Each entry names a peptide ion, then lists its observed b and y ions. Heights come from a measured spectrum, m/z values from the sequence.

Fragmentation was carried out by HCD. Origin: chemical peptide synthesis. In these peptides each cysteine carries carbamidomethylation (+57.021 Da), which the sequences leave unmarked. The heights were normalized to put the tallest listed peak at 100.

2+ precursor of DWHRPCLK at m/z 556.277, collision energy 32
147.113 28 y1
260.197 9 y2
302.114 7 b2
405.724 94 y6^2+
420.228 6 y3
426.682 25 b6^2+
439.172 17 b3
483.224 15 b7^2+
498.763 100 y7^2+
517.280 44 y4
595.274 30 b4
673.381 39 y5
810.440 73 y6
852.357 14 b6
965.441 20 b7

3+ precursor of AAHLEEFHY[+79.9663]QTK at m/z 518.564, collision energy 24
143.081 7 b2
147.113 22 y1
280.140 30 b3
378.657 11 y5^2+
452.192 52 y6^2+
468.222 7 b8^2+
516.713 7 y7^2+
522.267 7 b5
581.234 44 y8^2+
619.249 19 y4
637.776 100 y9^2+
651.310 19 b6
653.766 7 b10^2+
706.306 93 y10^2+
741.824 7 y11^2+
798.378 19 b7

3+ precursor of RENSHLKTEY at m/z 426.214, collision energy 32
182.081 100 y1
286.151 20 b2
312.646 73 b5^2+
369.188 22 b6^2+
395.708 8 y6^2+
400.194 37 b3
433.236 31 b7^2+
483.759 35 b8^2+
487.226 79 b4
540.266 18 y4
548.281 28 b9^2+
624.285 94 b5
653.350 14 y5
737.369 61 b6
790.409 5 y6
865.464 6 b7